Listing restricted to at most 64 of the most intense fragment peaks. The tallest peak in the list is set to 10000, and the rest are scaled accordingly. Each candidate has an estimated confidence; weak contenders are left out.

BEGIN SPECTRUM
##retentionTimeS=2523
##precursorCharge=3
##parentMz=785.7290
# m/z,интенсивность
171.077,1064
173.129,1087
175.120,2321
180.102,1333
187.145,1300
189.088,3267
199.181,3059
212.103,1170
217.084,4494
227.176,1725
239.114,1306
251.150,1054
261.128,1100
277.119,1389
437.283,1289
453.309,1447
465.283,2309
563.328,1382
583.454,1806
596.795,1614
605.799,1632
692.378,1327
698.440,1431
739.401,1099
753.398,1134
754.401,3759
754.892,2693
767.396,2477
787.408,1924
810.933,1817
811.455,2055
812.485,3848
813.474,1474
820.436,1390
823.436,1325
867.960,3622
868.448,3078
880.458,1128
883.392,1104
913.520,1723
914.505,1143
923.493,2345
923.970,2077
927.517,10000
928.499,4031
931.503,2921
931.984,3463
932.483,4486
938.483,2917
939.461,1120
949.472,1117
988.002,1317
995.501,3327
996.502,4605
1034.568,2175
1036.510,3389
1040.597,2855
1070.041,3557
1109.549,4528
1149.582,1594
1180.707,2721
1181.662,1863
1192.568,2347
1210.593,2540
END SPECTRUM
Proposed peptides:
- SEFEQNLSEK[+14.0157]LSEQELQFR, 0.65
- SEFEQNLSE[+14.0157]KLSEQELQFR, 0.25
The peaks do not settle the modification site.
Organism: Homo sapiens
Marked peaks (top candidate): 175.120: y1, 563.328: y4, 692.378: y5, 820.436: y6, 949.472: y7, 1036.510: y8, 1149.582: y9, 754.401: y12++, 810.933: y13++, 867.960: y14++, 931.984: y15++, 996.502: y16++, 1070.041: y17++, 217.084: b2, 988.002: y16-NH3++, 189.088: a2, 932.483: y15++ M+1

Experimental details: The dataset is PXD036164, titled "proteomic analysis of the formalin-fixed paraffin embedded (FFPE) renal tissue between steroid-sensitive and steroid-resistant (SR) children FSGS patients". The sample was prepared from Homo sapiens. Recorded for this sample: material: kidney biopsy, formalin-fixed paraffin-embedded; clinical group: focal segmental glomerulosclerosis (children). The peptides result from digestion with trypsin. Measured on Q Exactive HF (HCD).